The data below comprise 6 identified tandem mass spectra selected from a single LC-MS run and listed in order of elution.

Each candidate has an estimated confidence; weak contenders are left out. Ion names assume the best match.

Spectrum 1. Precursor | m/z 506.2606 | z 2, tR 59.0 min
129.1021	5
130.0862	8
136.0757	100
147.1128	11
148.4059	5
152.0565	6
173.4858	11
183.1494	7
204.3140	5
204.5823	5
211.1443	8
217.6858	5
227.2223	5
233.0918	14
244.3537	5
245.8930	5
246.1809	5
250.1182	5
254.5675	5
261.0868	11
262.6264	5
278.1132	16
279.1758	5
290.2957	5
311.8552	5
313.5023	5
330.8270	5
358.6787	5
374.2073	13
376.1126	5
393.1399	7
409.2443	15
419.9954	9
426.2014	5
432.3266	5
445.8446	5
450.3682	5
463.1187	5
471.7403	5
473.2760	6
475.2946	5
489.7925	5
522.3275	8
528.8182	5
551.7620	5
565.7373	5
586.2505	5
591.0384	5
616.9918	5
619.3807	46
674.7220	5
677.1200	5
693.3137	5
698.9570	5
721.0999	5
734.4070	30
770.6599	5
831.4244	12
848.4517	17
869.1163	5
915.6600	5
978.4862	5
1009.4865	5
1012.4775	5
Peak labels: 129.1021 = y1-H2O, 130.0862 = y1-NH3, 136.0757 = imm. Y, 147.1128 = y1, 183.1494 = PL-CO internal, 211.1443 = PL internal, 246.1809 = y2, 250.1182 = a2, 261.0868 = b2-NH3, 278.1132 = b2, 374.2073 = PLY internal, 376.1126 = b3-NH3, 393.1399 = b3, 409.2443 = y3, 473.2760 = PLYV internal, 522.3275 = y4, 586.2505 = b5-NH3, 619.3807 = y5, 734.4070 = y6, 831.4244 = y7-NH3, 848.4517 = y7
Best hit: YNDPLYVK
Chance of being right: 99%
Formula: C48H70N10O14
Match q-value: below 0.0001

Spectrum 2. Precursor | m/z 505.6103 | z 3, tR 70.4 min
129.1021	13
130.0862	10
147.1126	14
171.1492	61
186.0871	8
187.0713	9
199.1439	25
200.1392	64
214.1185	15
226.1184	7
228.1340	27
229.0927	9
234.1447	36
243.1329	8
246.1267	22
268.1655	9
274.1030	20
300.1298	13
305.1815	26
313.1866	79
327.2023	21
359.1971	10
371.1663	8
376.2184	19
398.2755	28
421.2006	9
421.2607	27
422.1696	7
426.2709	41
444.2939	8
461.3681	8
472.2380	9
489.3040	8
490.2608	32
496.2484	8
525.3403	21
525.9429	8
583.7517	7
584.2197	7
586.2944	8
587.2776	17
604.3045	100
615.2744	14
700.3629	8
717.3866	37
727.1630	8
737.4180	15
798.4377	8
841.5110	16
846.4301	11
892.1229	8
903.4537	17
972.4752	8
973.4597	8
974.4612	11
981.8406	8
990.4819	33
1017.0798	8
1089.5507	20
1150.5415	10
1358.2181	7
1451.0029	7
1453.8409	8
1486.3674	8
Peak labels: 129.1021 = y1-H2O, 130.0862 = y1-NH3, 147.1126 = y1, 171.1492 = a2, 186.0871 = NA internal, 187.0713 = GE internal, 199.1439 = b2, 200.1392 = NI-CO internal, 214.1185 = VN internal, 228.1340 = NI internal, 229.0927 = NN internal, 234.1447 = y2, 243.1329 = EL internal, 274.1030 = SGE internal, 300.1298 = NNA internal, 305.1815 = y3, 313.1866 = b3, 327.2023 = VNI internal, 359.1971 = y7++, 371.1663 = NNAA internal, 376.2184 = y4, 398.2755 = a4, 426.2709 = b4, 490.2608 = y5, 525.3403 = b5, 586.2944 = y6-H2O, 587.2776 = y6-NH3, 604.3045 = y6, 700.3629 = y7-NH3, 717.3866 = y7, 798.4377 = b8, 846.4301 = y8, 903.4537 = y9, 972.4752 = y10-H2O, 973.4597 = y10-NH3, 990.4819 = y10, 1089.5507 = y11
Best hit: VVNIVSGELNNAASK
Chance of being right: 99%
Formula: C64H111N19O23
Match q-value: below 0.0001

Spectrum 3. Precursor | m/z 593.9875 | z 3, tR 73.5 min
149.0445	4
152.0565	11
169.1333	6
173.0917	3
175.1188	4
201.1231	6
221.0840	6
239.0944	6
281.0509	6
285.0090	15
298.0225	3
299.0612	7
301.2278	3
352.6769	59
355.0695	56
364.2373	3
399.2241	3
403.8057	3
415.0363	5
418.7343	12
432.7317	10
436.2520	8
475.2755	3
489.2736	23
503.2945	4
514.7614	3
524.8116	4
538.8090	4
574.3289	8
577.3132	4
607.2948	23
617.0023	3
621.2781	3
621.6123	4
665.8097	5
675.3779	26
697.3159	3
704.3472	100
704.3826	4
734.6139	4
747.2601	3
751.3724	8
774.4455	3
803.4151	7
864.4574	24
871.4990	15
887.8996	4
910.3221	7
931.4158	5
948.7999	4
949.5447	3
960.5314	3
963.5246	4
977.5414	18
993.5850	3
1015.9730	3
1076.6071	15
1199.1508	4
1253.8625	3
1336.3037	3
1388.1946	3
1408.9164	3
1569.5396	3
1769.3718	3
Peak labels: 175.1188 = y1, 352.6769 = y7++, 399.2241 = DGIL internal, 432.7317 = b8++, 489.2736 = b9++, 538.8090 = b10++, 607.2948 = y6, 704.3472 = y7, 751.3724 = b7, 803.4151 = y8, 864.4574 = b8, 949.5447 = a9, 977.5414 = b9, 1076.6071 = b10
Best hit: KLHEADGILVPGGFGNR
Chance of being right: 90%
Formula: C79H126N24O23
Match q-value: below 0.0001

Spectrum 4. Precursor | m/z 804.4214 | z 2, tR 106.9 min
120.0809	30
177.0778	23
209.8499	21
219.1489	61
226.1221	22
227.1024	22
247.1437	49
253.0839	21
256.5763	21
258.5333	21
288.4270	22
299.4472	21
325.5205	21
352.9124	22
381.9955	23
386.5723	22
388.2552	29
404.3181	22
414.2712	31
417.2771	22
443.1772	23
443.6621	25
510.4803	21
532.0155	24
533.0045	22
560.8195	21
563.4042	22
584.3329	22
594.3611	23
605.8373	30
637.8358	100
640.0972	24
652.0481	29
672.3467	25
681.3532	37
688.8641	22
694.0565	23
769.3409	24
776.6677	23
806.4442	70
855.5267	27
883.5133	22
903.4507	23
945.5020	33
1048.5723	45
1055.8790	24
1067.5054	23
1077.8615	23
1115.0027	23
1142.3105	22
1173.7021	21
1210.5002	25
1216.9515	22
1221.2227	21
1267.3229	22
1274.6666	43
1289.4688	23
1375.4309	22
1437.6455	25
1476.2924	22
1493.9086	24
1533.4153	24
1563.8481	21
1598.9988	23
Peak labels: 120.0809 = imm. F, 219.1489 = a2, 247.1437 = b2, 388.2552 = y3, 443.1772 = SPEE internal, 605.8373 = y11-CH4SO++, 637.8358 = y11++, 672.3467 = y12-H2O++, 681.3532 = y12++, 806.4442 = y7, 855.5267 = y8-CH4SO, 1048.5723 = y9, 1274.6666 = y11
Best hit: VFSPEEISAM(ox)ILQK
Chance of being right: 90%
Formula: C72H118N16O23S
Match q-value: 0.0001

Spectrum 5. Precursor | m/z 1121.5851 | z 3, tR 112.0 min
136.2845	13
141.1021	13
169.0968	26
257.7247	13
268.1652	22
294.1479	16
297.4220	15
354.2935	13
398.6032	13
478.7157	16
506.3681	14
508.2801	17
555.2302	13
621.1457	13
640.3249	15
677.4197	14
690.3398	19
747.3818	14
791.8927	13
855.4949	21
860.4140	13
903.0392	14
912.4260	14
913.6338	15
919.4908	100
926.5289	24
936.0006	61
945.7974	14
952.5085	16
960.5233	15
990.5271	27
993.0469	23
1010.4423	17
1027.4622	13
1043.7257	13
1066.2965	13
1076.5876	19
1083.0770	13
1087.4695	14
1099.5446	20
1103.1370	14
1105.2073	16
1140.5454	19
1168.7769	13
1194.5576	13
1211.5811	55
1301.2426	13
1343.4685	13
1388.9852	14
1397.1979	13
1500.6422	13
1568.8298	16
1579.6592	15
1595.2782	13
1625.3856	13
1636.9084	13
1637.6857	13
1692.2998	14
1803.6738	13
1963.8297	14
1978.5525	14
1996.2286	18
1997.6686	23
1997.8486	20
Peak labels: 268.1652 = LPG internal, 294.1479 = y2, 478.7157 = b8++, 508.2801 = y4, 690.3398 = b13++, 855.4949 = y8-CH4SO, 919.4908 = y8, 926.5289 = y9-CH4SO, 936.0006 = y19++, 990.5271 = y9, 1010.4423 = b9-NH3, 1027.4622 = b9, 1076.5876 = y22++, 1140.5454 = b10, 1194.5576 = b11-NH3, 1211.5811 = b11
Best hit: QHSQTM(ox)INALAPALPGLIGGSADLAPSNLTLM(ox)K
Chance of being right: 90%
Formula: C145H244N40O47S2
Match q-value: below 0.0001

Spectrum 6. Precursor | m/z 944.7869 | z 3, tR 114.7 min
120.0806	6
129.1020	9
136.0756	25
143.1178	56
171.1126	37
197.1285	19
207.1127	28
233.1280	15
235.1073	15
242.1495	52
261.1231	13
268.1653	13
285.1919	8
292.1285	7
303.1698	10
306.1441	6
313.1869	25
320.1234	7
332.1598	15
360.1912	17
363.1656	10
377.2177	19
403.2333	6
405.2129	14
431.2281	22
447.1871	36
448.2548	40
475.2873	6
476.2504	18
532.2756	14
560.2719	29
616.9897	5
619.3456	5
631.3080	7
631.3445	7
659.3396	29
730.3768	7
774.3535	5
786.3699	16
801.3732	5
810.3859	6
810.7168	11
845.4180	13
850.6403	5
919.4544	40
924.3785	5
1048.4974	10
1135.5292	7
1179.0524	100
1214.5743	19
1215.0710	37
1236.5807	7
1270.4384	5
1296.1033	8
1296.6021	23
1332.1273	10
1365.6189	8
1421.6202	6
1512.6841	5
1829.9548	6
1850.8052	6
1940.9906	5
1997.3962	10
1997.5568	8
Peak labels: 120.0806 = imm. F, 129.1020 = y1-H2O, 136.0756 = imm. Y, 143.1178 = a2, 171.1126 = b2, 242.1495 = b3, 306.1441 = AYA internal, 332.1598 = YAP internal, 377.2177 = a4, 405.2129 = b4, 447.1871 = PYAD internal, 448.2548 = a5, 475.2873 = y4, 476.2504 = b5, 560.2719 = PYADL internal, 659.3396 = PYADLV internal, 919.4544 = y8, 1048.4974 = y9, 1135.5292 = y10, 1179.0524 = y20++, 1214.5743 = y21++, 1215.0710 = y21++ isotope, 1236.5807 = y11, 1296.1033 = y22++, 1296.6021 = y22++ isotope, 1365.6189 = y12, 1512.6841 = y13
Best hit: GLAYAPYADLVWFETSEPSMEEAKK
Chance of being right: 90%
Formula: C130H190N28O41S
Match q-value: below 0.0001

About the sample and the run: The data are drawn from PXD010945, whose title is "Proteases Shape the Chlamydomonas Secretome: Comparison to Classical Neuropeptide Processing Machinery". Taxonomy: Chlamydomonas reinhardtii. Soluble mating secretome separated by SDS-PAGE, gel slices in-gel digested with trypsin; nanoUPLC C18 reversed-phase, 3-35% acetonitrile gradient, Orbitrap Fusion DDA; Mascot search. Experimental condition: material: soluble secretome of mating gametes; extract: SDS-PAGE gel slice, tryptic digest. The peptides come from proteins digested with trypsin. Acquired on Orbitrap Fusion.